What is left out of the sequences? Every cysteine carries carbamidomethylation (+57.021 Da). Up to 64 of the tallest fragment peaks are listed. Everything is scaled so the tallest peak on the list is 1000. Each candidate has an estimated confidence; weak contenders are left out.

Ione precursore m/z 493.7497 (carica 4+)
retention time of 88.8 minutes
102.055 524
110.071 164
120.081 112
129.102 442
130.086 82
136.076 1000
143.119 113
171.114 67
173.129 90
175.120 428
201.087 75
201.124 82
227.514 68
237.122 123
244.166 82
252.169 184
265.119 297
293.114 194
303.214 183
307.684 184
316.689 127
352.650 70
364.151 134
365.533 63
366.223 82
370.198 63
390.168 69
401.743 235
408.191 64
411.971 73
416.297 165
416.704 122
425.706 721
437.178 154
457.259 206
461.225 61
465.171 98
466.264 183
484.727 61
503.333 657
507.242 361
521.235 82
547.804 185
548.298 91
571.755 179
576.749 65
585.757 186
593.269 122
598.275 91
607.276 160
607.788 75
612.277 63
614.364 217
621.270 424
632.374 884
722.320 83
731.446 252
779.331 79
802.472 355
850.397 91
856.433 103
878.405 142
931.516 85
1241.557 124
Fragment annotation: 175.120 = y1 +R, 303.214 = y2 +K, 416.297 = y3 +L, 503.333 = y4 +S, 252.169 = y4++, 632.374 = y5 +E, 316.689 = y5++, 731.446 = y6 +V, 366.223 = y6++, 802.472 = y7 +A, 401.743 = y7++, 931.516 = y8 +E, 466.264 = y8++, 547.804 = y9++ +Y, 365.533 = y9+++, 411.971 = y14++++, 465.171 = b4, 593.269 = b5 +K, 722.320 = b6 +E, 779.331 = b7 +G, 390.168 = b7++, 878.405 = b8 +V, 521.235 = b9++ +Y, 585.757 = b10++ +E, 1241.557 = b11 +A, 621.270 = b11++, 614.364 = y5-H2O, 307.684 = y5-H2O++, 457.259 = y8-H2O++, 352.650 = b6-H2O++, 576.749 = b10-H2O++, 612.277 = b11-H2O++, 437.178 = a4, 143.119 = AV-CO internal, 171.114 = AV internal, 173.129 = SL-CO internal, 201.087 = EA internal, 201.124 = SL internal, 265.119 = YE-CO internal, 293.114 = YE internal, 364.151 = YEA internal, 102.055 = imm(E), 110.071 = imm(H), 136.076 = imm(Y)
Possible peptides:
1. [-17.0265]-QTDHKEGVYEAVESLKR (99%)
PTMs: cyclisation to pyroglutamate on the N-terminus
Monoisotopic mass: 1970.9698 Da
Matched intensity: 75%
Bond coverage: 14 of 16
From protein: Isocitrate dehydrogenase [NAD] subunit 1, mitochondrial (IDH1, P28834)
Position in protein: 67-83
Precursor neutral mass: 1970.970 Da
Order not fixed by the main ion series: Q1-D3

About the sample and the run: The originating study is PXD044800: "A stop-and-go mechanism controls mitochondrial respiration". The sample material stems from Saccharomyces cerevisiae. Sample conditions: material: mitochondria. The peptides result from digestion with trypsin. Instrument | Orbitrap Exploris 480.